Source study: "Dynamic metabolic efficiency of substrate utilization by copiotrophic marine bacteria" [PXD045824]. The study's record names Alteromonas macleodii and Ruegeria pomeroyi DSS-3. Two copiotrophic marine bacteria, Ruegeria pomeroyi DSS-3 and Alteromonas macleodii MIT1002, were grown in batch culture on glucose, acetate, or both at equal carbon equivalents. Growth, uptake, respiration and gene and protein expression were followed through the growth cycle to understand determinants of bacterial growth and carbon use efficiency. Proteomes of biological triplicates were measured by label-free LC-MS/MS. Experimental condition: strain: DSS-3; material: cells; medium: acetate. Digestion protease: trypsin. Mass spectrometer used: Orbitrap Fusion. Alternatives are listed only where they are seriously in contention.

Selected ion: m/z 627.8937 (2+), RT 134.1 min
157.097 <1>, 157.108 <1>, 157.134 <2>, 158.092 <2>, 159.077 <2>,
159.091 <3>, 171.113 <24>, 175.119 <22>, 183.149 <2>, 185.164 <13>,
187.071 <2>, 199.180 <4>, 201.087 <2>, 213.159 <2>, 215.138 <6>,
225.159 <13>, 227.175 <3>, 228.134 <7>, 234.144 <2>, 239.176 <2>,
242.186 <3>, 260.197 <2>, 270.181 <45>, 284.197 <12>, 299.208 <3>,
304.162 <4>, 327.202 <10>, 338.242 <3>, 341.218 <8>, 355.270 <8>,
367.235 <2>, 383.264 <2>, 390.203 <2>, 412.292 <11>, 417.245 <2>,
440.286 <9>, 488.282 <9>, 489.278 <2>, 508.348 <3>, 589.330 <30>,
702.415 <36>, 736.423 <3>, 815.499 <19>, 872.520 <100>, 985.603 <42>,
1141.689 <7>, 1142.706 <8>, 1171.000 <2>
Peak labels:
int GV: 157.097
y1-H2O: 157.108
y1-NH3: 158.092
b2: 171.113
y1: 175.119
int VI-CO: 185.164
int LL-CO: 199.180
int VI: 213.159
int LT: 215.138
int LL: 227.175
a3: 242.186
b3: 270.181
int IGL: 284.197
y2: 304.162
int GVIG: 327.202
a4: 355.270
b4: 383.264
a5: 412.292
y3: 417.245
b5: 440.286
y4: 488.282
y5: 589.330
y6: 702.415
y7: 815.499
y8: 872.520
y9: 985.603
y11: 1141.689
Suggested sequence: LGVIGLLTAIER [99%]
Modified residues: none
Precursor error: +1.7 ppm
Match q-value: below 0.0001
Species: Ruegeria pomeroyi
Observed mass: 1253.773 Da
Residues whose order the peaks leave open: none